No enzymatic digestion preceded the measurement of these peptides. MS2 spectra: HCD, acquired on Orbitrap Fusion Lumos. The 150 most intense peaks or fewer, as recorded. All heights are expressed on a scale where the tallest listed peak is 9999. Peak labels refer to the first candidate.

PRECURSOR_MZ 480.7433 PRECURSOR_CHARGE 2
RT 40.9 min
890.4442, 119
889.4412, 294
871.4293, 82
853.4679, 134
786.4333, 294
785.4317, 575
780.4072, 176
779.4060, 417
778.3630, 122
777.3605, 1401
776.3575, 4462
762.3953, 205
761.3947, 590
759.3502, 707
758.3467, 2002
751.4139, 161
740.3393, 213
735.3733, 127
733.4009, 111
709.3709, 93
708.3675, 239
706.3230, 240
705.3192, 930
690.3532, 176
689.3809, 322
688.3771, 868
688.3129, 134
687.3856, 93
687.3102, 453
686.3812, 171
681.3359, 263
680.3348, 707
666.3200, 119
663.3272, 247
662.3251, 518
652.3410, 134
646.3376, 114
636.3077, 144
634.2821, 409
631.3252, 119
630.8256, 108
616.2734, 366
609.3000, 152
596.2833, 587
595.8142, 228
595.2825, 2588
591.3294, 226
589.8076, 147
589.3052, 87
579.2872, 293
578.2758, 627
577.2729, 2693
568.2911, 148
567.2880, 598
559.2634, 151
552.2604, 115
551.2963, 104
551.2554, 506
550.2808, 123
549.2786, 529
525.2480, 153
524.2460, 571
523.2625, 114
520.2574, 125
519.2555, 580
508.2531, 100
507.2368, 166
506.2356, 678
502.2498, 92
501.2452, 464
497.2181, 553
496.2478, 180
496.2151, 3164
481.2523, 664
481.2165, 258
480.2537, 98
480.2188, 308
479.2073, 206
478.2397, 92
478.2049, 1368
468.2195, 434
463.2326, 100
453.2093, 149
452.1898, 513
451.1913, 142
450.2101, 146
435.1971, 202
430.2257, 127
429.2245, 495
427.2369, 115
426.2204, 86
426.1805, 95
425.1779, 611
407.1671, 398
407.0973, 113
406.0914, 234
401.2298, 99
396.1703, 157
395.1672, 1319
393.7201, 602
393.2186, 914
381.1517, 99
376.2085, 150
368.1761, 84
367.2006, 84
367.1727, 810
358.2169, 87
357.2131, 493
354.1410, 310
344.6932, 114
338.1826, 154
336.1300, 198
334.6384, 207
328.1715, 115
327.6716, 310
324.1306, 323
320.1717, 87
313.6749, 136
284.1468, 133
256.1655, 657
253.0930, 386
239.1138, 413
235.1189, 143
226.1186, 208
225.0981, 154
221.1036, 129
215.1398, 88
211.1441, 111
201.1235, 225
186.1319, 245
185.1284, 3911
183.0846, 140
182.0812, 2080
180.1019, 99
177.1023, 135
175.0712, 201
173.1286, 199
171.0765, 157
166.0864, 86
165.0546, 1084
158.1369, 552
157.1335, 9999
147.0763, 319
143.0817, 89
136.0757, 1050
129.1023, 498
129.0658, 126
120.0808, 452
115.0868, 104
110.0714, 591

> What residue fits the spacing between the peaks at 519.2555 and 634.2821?
Observed 115.0266, residue mass 115.0269, matched to aspartate (D).

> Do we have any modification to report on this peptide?
Modifications to report: none.

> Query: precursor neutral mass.
First m/z − 1.00728, then × 2: 959.472 Da.

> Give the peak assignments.
y1 +Y (182.0812), y4 +HTV (519.2555), y5 +D (634.2821), y6 +A (705.3192), y7 +A (776.3575), y8 +L (889.4412), b2 +AL (185.1284), b3 +A (256.1655), b6 +ADH (579.2872), b7 +T (680.3348), b8 +V (779.4060), y4-H2O (501.2452), y5-H2O (616.2734), y6-H2O (687.3102), y7-H2O (758.3467), y8-H2O (871.4293), b7-H2O (662.3251), b8-H2O (761.3947), a2 (157.1335), a6 (551.2963), a7 (652.3410), a8 (751.4139), int AA-CO (115.0868), int AA (143.0817), int TV-CO (173.1286), int TV (201.1235), int HT-H2O (221.1036), int DH-CO (225.0981), int HT (239.1138), int DH (253.0930), int HTV-H2O (320.1717), int ADH (324.1306), int DHT-H2O (336.1300), int HTV (338.1826), int DHT (354.1410), int AADH (395.1672), int ADHT (425.1779), int DHTV (453.2093), immonium H (110.0714), immonium Y (136.0757), a2 iso1 (158.1369), y1 iso1 (183.0846), b2 iso1 (186.1319), int AADH iso1 (396.1703), int ADHT iso1 (426.1805), y4-H2O iso1 (502.2498), y4 iso1 (520.2574), b7-H2O iso1 (663.3272), b7 iso1 (681.3359), y6-H2O iso1 (688.3129), y6 iso1 (706.3230), y7-H2O iso1 (759.3502), b8-H2O iso1 (762.3953), y7 iso1 (777.3605), y7 iso2 (778.3630), b8 iso1 (780.4072), y8 iso1 (890.4442)

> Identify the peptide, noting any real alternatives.
ALAADHTVY, 99%

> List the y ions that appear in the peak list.
y1, y4, y5, y6, y7 and y8.

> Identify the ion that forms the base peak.
The peak at m/z 157.1335 belongs to a2, i.e. the first 2 residues (AL), charge 1+, minus CO.